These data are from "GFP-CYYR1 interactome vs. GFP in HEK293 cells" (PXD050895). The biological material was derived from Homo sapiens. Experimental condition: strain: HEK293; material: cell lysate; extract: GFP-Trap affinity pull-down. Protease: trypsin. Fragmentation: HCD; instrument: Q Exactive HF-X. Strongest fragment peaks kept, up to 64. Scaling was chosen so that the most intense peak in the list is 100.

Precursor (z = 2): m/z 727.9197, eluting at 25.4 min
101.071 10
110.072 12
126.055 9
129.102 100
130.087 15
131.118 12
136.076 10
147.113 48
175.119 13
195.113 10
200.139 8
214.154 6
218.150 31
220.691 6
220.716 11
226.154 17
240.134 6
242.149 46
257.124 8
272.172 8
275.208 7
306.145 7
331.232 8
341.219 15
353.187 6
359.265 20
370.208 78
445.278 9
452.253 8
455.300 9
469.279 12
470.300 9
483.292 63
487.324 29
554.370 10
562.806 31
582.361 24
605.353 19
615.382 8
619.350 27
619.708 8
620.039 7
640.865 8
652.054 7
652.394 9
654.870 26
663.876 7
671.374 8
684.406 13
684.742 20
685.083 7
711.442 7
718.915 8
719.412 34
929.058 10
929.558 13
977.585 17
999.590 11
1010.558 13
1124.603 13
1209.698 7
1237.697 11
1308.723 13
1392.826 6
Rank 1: KVGIRETPENLAK
Est. probability: 99%
PTMs: none
Precursor mass error: -0.3 ppm
Matched intensity: 40%
Cleavages seen: 7 of 12
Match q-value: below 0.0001
Source protein: Phenylalanine--tRNA ligase beta subunit (FARSB, Q9NSD9)
Protein positions: 317-329
Measured neutral mass: 1453.825 Da
Residues whose order the peaks leave open: V2-R5, E6-T7, P8-E9
Identified fragments:
m/z 129.102: y1-H2O
m/z 130.087: y1-NH3
m/z 147.113: y1
m/z 200.139: y2-H2O
m/z 218.150: y2
m/z 331.232: y3
m/z 445.278: y4
m/z 554.370: b5
m/z 562.806: b10++
m/z 619.350: b11++
m/z 654.870: b12++
m/z 663.876: y12++
m/z 671.374: y6
m/z 718.915: prec-H2O++
m/z 719.412: prec-NH3++
m/z 1010.558: b9
m/z 1124.603: b10
m/z 1209.698: a11
m/z 1237.697: b11
m/z 1308.723: b12